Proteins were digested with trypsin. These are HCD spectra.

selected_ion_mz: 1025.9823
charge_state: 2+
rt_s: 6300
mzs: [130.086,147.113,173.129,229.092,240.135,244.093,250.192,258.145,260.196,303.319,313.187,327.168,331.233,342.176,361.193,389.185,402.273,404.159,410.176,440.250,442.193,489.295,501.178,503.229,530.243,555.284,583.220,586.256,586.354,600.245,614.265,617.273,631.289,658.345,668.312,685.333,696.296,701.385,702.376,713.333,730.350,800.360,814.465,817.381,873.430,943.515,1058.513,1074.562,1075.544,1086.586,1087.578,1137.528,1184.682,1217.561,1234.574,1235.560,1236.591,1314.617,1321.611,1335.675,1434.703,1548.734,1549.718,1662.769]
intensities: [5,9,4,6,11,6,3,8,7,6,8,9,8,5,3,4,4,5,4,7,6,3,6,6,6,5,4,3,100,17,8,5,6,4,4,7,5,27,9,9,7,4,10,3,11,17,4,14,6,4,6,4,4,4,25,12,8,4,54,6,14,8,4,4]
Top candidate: VTGMNNLSC[Carbamidomethyl]MEIDPSAALK
Certainty: 99%
Also possible: none found
Mods: carbamidomethylation on C9 | Molecular formula: C84H143N23O30S3 | Mass error: -1.6 ppm | Matched intensity: 71% | Cleavages seen: 16 of 18 | Order taken from the database: V1-G3
Fragment ions: y1 147.113 | y2 260.196 | y3 331.233 | y4 402.273 | y5 489.295 | y6 586.354 | y7 701.385 | y8 814.465 | y9 943.515 | y10 1074.562 | y11 1234.574 | y12 1321.611 | y13 1434.703 | y14 1548.734 | y15 1662.769 | b3 258.145 | b4 389.185 | b5 503.229 | b6 617.273 | b7 730.350 | b8 817.381 | y1-NH3 130.086 | y11-NH3 1217.561 | b3-H2O 240.135 | b6-NH3 600.245 | b7-NH3 713.333 | b8-NH3 800.360 | a2 173.129 | a4 361.193 | int(NN) 229.092 | int(PSAA) 327.168 | int(NNL) 342.176 | int(TGMN) 404.159 | int(PSAAL) 440.250